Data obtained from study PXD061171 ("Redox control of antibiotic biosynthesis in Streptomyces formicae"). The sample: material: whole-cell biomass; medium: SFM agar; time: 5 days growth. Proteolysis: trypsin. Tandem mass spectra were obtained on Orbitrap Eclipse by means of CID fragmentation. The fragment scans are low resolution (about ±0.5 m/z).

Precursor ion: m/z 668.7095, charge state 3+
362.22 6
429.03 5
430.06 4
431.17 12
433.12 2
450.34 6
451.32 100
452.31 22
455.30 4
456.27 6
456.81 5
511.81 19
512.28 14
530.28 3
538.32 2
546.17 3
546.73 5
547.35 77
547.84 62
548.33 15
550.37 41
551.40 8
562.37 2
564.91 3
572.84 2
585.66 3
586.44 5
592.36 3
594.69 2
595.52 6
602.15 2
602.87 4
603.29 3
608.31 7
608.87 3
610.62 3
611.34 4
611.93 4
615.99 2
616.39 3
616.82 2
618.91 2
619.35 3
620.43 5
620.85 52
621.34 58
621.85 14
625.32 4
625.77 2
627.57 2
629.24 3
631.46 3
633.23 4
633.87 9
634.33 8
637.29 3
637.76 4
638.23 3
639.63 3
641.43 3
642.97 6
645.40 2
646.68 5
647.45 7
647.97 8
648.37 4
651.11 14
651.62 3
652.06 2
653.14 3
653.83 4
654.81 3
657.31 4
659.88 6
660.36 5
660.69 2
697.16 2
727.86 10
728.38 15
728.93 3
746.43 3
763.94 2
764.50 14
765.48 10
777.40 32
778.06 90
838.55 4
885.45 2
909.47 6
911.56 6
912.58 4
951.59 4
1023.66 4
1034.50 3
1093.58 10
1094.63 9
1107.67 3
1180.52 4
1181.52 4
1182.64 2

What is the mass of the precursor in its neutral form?
2003.107 Da [(m/z − 1.00728) × 3].

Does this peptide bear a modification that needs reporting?
Modified: yes (a TMTpro tag on the N-terminus and a TMTpro tag on K13).

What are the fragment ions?
451.32 -> y1, 550.37 -> y2, 764.50 -> y4, 911.56 -> y5, 608.31 -> b3, 909.47 -> b6, 511.81 -> b7²⁺, 1093.58 -> b8, 547.35 -> b8²⁺, 620.85 -> b9²⁺, 727.86 -> b11²⁺, 777.40 -> b12²⁺, 452.31 -> y1 M+1, 551.40 -> y2 M+1, 912.58 -> y5 M+1, 1094.63 -> b8 M+1

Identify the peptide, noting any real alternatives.
#1 [+304.2071]-TSDTAELAFVDVK[+304.2071] (almost certain)

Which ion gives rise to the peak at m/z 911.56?
Assignment for m/z 911.56: y5, i.e. the last 5 residues (FVDVK), charge 1+.